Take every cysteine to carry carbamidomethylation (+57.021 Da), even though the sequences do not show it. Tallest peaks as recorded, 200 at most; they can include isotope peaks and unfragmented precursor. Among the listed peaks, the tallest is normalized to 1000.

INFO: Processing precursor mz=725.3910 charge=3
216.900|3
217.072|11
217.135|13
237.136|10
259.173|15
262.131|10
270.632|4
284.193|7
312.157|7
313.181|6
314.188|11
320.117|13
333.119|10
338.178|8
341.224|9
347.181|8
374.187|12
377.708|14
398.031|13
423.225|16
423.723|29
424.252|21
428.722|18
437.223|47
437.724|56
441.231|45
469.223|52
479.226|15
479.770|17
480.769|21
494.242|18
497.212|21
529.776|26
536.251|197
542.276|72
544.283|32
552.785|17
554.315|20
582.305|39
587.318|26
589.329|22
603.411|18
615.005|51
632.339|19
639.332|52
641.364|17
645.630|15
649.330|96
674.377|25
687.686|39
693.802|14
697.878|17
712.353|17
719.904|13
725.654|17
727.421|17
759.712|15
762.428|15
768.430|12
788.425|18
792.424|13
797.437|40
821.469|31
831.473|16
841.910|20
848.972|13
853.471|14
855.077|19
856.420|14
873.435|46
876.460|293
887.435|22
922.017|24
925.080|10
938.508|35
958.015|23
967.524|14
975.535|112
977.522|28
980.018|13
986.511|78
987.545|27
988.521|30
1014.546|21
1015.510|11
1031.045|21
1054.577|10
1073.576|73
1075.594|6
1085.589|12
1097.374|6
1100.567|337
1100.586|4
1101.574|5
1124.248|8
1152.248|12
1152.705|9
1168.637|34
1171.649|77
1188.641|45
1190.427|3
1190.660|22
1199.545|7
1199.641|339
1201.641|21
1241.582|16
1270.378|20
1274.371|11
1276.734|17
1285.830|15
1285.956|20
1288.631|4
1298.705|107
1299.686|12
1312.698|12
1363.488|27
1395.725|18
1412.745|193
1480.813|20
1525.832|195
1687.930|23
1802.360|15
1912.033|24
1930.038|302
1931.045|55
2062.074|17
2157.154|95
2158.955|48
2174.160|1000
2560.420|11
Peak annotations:
- y(4), 479.226
- y(5) +G, 536.251
- y(6) +L, 649.330
- y(7) +L, 762.428
- y(8) +N, 876.460
- y(9) +V, 975.535
- y(11) +NV, 1188.641
- y(13)²⁺ +HL, 719.904
- y(14)²⁺ +P, 768.430
- y(16)²⁺ +LG, 853.471
- y(17)²⁺ +H, 922.017
- y(17)³⁺, 615.005
- y(18) +S, 1930.038
- y(19)²⁺ +M, 1031.045
- b(4), 469.223
- b(5) +L, 582.305
- b(6) +G, 639.332
- b(8) +PH, 873.435
- b(8)²⁺, 437.223
- b(9) +L, 986.511
- b(10) +N, 1100.567
- b(11) +V, 1199.641
- b(12) +V, 1298.705
- b(13) +N, 1412.745
- b(14) +L, 1525.832
- b(19)²⁺, 1014.546
- y(15)-NH3²⁺, 788.425
- y(16)-H2O, 1687.930
- y(18)-H2O, 1912.033
- b(10)-NH3²⁺, 542.276
- b(13)-NH3, 1395.725
- b(13)-H2O²⁺, 697.878
- a(2), 217.135
- a(4), 441.231
- a(5), 554.315
- a(11), 1171.649
- precursor, 2174.160
- b(10) iso1, 1101.574
- y(18) iso1, 1931.045
Ranked matches:
1. IMSHLGPHLNVVNLLGACTK | 0.99
Modified residues: only the fixed ones | Formula: C95H160N28O26S2 | Explained intensity: 71% | Backbone bonds with an ion: 17 of 19 | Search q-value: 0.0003 | Taxon: Homo sapiens

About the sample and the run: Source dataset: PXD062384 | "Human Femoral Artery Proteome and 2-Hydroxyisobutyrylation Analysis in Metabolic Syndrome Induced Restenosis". The biological source of the sample is Homo sapiens. Cleaved with trypsin. Measured on timsTOF Pro. Multiply charged fragments may be listed at their singly charged m/z, since the data were charge-deconvoluted.